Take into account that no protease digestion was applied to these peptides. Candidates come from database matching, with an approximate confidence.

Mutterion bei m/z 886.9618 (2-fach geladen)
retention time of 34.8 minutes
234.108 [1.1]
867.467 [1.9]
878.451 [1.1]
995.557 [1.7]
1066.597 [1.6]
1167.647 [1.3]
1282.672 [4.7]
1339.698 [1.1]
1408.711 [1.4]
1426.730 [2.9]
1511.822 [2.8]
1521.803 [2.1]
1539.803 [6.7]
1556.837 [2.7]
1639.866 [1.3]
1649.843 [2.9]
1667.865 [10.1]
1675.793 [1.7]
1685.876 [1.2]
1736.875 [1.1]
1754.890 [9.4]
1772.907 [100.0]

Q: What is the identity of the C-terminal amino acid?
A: It is serine (S).

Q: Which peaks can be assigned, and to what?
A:
234.108  y2
1685.876  y16
867.467  b8
995.557  b9
1066.597  b10
1167.647  b11
1282.672  b12
1339.698  b13
1426.730  b14
1539.803  b15
1667.865  b16
1408.711  b14-H2O
1521.803  b15-H2O
1649.843  b16-H2O
1511.822  a15
1639.866  a16
878.451  parent-NH3++
1772.907  parent

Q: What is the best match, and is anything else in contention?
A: SPVGQRIEKATDGSLQS, 0.99